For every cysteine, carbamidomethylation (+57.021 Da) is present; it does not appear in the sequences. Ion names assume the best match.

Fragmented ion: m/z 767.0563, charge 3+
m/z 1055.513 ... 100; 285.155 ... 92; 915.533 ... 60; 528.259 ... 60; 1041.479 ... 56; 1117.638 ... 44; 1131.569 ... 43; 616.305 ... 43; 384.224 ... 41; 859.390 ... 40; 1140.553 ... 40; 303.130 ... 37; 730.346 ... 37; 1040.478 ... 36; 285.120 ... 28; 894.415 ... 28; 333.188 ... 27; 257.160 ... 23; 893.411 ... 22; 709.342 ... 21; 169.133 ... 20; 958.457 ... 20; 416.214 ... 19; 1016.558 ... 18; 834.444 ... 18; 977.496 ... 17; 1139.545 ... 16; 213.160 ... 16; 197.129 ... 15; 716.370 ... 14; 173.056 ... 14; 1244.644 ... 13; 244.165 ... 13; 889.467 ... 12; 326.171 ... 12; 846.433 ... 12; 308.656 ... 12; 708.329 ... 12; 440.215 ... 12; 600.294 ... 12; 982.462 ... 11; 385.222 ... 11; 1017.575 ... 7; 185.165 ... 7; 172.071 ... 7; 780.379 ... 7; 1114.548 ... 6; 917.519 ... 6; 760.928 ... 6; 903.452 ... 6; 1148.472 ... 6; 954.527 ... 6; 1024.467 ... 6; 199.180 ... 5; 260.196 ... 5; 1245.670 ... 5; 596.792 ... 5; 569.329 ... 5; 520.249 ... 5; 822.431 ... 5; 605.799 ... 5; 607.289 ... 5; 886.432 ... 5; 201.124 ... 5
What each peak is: 333.188 -> y3+ | 616.305 -> y6+ | 308.656 -> y6++ | 730.346 -> y7+ | 859.390 -> y8+ | 958.457 -> y9+ | 1055.513 -> y10+ | 528.259 -> y10++ | 213.160 -> b2+ | 569.329 -> b5+ | 846.433 -> b7+ | 903.452 -> b8+ | 1131.569 -> b10+ | 1244.644 -> b11+ | 886.432 -> b8-NH3+ | 1114.548 -> b10-NH3+ | 185.165 -> a2+ | 285.155 -> internal NGI | 326.171 -> internal DLP | 440.215 -> internal PVEN
Ranking: {"VLLNEYNGIDLPVENPADGTR": "almost certain"}
Mods: none
Precursor mass error: -0.9 ppm
Matched intensity: 43%
Protein: PR domain zinc finger protein 2 (PRDM2, Q13029)
Protein positions: 891-911
Neutral mass: 2298.147 Da
Stretches of unproven order: V1-L2, L3-E5, Y6-N7, I9-D10, P16-D18, G19-R21

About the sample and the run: Organism of origin: Homo sapiens. The protein sample was treated with trypsin for digestion. Fragmentation type: HCD.